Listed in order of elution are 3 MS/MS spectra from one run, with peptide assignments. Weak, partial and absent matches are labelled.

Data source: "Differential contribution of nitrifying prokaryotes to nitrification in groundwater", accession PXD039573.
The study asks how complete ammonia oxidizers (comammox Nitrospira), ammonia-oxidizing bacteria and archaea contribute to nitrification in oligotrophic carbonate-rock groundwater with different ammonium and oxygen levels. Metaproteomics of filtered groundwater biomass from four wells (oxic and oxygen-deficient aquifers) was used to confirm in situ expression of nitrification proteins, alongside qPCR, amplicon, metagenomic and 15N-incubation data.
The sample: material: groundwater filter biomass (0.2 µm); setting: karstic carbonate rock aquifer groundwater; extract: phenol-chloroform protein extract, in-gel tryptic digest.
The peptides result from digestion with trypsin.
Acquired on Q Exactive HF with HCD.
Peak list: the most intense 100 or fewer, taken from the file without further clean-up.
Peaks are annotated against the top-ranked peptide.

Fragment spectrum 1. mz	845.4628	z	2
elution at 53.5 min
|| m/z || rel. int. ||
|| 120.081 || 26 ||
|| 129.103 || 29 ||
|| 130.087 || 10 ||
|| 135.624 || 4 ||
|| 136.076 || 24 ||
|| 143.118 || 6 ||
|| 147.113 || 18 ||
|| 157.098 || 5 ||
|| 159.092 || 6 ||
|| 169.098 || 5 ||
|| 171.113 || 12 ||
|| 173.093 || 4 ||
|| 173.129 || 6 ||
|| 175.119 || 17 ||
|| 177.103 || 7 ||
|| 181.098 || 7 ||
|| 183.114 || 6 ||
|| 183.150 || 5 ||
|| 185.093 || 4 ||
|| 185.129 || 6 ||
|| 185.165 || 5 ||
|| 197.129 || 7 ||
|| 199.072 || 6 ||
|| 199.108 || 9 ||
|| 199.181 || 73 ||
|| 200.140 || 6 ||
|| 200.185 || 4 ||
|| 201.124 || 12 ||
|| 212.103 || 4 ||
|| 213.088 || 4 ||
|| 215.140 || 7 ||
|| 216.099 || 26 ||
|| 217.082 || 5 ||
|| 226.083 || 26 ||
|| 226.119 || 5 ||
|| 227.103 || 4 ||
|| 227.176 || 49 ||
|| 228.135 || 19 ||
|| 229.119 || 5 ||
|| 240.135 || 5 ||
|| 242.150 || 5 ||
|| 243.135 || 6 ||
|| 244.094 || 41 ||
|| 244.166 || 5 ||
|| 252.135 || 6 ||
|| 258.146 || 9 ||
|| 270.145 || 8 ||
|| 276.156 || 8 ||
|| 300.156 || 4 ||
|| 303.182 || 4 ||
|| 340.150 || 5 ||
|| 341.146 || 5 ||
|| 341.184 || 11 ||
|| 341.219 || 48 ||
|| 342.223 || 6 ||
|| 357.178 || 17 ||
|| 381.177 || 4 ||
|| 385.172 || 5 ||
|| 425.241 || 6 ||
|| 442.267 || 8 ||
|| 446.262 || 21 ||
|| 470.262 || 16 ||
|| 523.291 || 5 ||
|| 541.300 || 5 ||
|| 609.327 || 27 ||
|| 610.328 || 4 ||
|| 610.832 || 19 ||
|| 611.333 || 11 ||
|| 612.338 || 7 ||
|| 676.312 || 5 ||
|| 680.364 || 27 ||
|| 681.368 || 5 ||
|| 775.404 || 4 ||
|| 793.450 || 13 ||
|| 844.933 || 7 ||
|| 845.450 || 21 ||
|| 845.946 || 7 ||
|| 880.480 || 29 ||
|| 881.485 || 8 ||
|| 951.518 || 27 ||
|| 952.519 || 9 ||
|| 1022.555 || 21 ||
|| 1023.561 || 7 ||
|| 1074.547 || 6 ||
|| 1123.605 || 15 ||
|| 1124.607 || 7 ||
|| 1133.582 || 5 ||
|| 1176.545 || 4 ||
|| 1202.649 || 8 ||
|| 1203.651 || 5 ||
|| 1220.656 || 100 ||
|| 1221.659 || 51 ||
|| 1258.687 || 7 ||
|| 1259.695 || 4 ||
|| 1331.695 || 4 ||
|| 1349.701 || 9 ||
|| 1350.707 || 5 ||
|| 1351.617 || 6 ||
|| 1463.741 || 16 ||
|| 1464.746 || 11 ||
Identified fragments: nothing assigned
Peptide call: none found

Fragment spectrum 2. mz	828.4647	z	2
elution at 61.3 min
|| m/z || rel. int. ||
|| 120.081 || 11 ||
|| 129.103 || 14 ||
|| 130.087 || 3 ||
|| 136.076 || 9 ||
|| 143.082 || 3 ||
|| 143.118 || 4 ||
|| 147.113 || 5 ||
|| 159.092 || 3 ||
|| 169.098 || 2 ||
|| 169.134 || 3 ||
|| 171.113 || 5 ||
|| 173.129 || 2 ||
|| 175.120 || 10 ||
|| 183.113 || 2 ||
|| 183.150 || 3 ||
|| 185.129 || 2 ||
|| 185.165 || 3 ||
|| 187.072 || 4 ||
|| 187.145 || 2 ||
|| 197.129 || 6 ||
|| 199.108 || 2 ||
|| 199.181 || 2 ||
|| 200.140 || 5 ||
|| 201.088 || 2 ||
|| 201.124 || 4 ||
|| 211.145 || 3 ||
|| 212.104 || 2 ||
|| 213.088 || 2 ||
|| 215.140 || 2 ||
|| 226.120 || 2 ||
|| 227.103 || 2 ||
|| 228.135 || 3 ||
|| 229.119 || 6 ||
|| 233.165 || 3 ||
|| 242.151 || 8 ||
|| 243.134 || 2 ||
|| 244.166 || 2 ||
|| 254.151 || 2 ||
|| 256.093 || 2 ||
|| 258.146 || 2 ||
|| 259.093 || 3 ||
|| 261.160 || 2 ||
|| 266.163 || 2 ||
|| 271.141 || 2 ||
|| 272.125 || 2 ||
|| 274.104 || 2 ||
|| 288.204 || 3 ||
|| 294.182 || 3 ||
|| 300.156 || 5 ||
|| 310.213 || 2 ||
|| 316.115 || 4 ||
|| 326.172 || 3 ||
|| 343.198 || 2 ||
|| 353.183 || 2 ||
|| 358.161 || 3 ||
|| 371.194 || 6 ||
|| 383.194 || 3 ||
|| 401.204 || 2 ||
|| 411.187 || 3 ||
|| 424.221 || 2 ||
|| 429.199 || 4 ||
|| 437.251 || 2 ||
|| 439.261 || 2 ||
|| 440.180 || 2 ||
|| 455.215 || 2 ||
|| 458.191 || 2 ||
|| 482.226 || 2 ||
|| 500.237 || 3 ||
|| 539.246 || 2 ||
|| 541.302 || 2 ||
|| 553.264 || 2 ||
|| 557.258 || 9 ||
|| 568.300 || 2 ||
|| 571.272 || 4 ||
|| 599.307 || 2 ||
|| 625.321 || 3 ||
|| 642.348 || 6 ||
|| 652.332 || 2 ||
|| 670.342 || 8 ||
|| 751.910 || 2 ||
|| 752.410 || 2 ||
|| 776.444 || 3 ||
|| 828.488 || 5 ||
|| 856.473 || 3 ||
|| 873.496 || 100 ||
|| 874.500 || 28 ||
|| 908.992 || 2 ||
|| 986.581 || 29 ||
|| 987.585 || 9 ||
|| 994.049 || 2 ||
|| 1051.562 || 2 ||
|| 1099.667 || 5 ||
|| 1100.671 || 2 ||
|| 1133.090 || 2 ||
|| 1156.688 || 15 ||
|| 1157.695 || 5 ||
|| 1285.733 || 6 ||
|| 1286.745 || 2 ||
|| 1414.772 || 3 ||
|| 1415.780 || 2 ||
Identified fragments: y1 +R = 175.12 | y2 +L = 288.20 | y8 = 776.44 | y9 +P = 873.50 | y9(2+) = 437.25 | y10 +L = 986.58 | y11 +I = 1099.67 | y12 +G = 1156.69 | y13 +E = 1285.73 | y14 +E = 1414.77 | b2 +AA = 143.08 | b3 +V = 242.15 | b4 +E = 371.19 | b5 +E = 500.24 | b6 +G = 557.26 | b7 +I = 670.34 | y9-17 = 856.47 | b4-18 = 353.18 | b5-18 = 482.23 | b6-18 = 539.25 | b7-18 = 652.33 | a4 = 343.20 | a7 = 642.35 | int. AV-28 = 143.12 | int. AV = 171.11 | int. LP-28 = 183.15 | int. EG = 187.07 | int. VE-28 = 201.12 | int. LP = 211.15 | int. PGG = 212.10 | int. GVA = 228.14 | int. VE = 229.12 | int. FL-28 = 233.17 | int. EE = 259.09 | int. FL = 261.16 | int. GGGV = 271.14 | int. AVE = 300.16 | int. EEG = 316.12 | int. VEE = 358.16 | int. AVEE = 429.20 | Imm-F = 120.08 | y9 iso1 = 874.50 | y10 iso1 = 987.59 | y11 iso1 = 1100.67 | y12 iso1 = 1157.70 | y13 iso1 = 1286.75 | y14 iso1 = 1415.78
Peptide call: AAVEEGILPGGGVAFLR
Probability correct: 75%

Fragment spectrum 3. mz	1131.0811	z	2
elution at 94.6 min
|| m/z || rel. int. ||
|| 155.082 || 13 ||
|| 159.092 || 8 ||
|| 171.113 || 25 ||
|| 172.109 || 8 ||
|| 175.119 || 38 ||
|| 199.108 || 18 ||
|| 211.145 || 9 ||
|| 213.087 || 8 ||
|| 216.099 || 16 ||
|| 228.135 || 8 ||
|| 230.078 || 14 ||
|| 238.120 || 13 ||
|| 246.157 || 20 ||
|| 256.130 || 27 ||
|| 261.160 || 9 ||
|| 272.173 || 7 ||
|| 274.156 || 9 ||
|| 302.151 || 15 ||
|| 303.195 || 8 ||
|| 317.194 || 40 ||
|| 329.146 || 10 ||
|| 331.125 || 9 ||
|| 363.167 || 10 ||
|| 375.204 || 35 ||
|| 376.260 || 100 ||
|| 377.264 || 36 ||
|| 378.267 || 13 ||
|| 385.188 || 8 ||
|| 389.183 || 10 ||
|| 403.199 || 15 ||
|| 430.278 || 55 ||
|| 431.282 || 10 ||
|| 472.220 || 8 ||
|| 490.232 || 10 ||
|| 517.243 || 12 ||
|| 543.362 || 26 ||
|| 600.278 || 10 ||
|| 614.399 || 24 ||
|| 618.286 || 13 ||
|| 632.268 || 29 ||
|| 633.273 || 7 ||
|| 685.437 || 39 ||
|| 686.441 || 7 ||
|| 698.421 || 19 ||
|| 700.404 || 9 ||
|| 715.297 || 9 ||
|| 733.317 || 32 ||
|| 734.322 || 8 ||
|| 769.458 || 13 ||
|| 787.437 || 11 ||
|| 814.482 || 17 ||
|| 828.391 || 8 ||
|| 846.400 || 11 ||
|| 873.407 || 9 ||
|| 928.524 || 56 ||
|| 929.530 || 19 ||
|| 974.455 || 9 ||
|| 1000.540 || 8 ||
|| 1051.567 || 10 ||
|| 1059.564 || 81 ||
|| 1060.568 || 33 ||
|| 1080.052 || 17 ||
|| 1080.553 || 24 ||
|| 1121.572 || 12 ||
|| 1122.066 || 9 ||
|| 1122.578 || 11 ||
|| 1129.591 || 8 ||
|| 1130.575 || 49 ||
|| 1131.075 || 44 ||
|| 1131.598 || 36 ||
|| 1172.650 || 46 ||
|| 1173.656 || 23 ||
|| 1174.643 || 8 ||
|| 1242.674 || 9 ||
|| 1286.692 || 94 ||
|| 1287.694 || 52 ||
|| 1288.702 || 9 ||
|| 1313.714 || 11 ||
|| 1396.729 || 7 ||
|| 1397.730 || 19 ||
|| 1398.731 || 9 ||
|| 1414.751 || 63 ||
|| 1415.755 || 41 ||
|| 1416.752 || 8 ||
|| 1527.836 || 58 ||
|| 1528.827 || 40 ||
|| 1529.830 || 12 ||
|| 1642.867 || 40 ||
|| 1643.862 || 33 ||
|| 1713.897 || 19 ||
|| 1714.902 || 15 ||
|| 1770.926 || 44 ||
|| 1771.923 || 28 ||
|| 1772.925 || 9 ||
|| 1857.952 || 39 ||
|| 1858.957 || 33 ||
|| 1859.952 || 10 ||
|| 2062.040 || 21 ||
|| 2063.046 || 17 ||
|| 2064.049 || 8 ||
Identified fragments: y1 +R = 175.12 | y2 +A = 246.16 | y3 +A = 317.19 | y4 +L = 430.28 | y5 +I = 543.36 | y6 +A = 614.40 | y7 +A = 685.44 | y8 +E = 814.48 | y9 +N = 928.52 | y10 +M = 1059.56 | y11 +L = 1172.65 | y12 +N = 1286.69 | y13 +Q = 1414.75 | y14 +L = 1527.84 | y15 +D = 1642.87 | y16 +A = 1713.90 | y17 +G = 1770.93 | y18 +S = 1857.95 | y20 +GF = 2062.04 | y21(2+) +P = 1080.05 | b2 +TP = 199.11 | b3 +G = 256.13 | b4 +F = 403.20 | b5 +S = 490.23 | b7 +GA = 618.29 | b8 +D = 733.32 | b9 +L = 846.40 | b10 +Q = 974.46 | y13-18 = 1396.73 | y13-17 = 1397.73 | b3-18 = 238.12 | b4-18 = 385.19 | b5-18 = 472.22 | b7-18 = 600.28 | b9-18 = 828.39 | a2 = 171.11 | a3 = 228.14 | a4 = 375.20 | precursor-18(2+) = 1121.57 | precursor(2+) = 1130.58 | int. PG = 155.08 | int. SGA = 216.10 | int. PGF = 302.15 | int. SGAD = 331.13 | int. FSGA = 363.17 | int. PGFS = 389.18 | int. PGFSGA = 517.24 | y4 iso1 = 431.28 | y7 iso1 = 686.44 | b8 iso1 = 734.32 | y9 iso1 = 929.53 | y10 iso1 = 1060.57 | y21(2+) iso1 = 1080.55 | precursor-18(2+) iso1 = 1122.07 | precursor(2+) iso1 = 1131.08 | y11 iso1 = 1173.66 | y12 iso1 = 1287.69 | y12 iso2 = 1288.70 | y13-17 iso1 = 1398.73 | y13 iso1 = 1415.76 | y13 iso2 = 1416.75 | y14 iso1 = 1528.83 | y14 iso2 = 1529.83 | y15 iso1 = 1643.86 | y16 iso1 = 1714.90 | y17 iso1 = 1771.92 | y17 iso2 = 1772.93 | y18 iso1 = 1858.96 | y18 iso2 = 1859.95 | y20 iso1 = 2063.05 | y20 iso2 = 2064.05
Peptide call: TPGFSGADLQNLMNEAAILAAR via the M+1 peak
Probability correct: 99%
Formula: C97H158N28O32S
Matched intensity: 80%